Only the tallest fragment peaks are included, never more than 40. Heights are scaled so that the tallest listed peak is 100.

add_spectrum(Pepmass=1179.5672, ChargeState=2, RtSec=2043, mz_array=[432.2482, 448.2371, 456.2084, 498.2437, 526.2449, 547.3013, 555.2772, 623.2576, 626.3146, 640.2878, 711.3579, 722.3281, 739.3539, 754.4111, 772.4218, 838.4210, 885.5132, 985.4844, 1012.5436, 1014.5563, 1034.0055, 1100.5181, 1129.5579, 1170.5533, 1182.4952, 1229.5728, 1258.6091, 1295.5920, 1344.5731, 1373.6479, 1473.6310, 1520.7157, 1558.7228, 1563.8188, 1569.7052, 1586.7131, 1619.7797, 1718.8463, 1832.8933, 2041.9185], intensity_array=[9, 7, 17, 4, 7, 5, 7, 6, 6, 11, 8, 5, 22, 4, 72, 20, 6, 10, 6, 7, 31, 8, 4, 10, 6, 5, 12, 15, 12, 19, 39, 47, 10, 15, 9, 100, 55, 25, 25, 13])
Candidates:
1) AGYPHNVVFDEDEIPSGVDVAK (0.99)
Modified residues: none
Formula: C105H156N26O36
Calculated mass: 2357.1176 Da
Precursor error: +1.0 ppm
Protein match: Plastocyanin major isoform, chloroplastic (DRT112, P42699)
Location: 101-122
Peptide ends: one end was not made by the enzyme
Residues the ladder does not order: A1-Y3, P4-H5, P15-V18, V20-K22
Peak assignments: 432.25: y_4; 456.21: int PSGVD; 498.24: a_5; 526.24: b_5; 547.30: int PHNVV; 555.28: int PSGVDV; 623.26: b_6-NH3; 640.29: b_6; 711.36: a_7; 722.33: b_7-NH3; 739.35: b_7; 754.41: y_8-H2O; 772.42: y_8; 838.42: b_8; 885.51: y_9; 985.48: b_9; 1014.56: y_10; 1034.01: y_19²⁺; 1100.52: b_10; 1170.55: prec-H2O²⁺; 1229.57: b_11; 1258.61: y_12; 1344.57: b_12; 1373.65: y_13; 1473.63: b_13; 1520.72: y_14; 1558.72: a_14; 1569.71: b_14-NH3; 1586.71: b_14; 1619.78: y_15; 1718.85: y_16; 1832.89: y_17; 2041.92: b_19

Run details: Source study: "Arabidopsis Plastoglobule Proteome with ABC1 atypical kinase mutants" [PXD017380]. The sample was sourced from Arabidopsis thaliana. The sample: strain: Col-0; time: 2.5 weeks growth; medium: soil, 16 hour photoperiod. For digestion, trypsin was used. Data acquired on Q Exactive.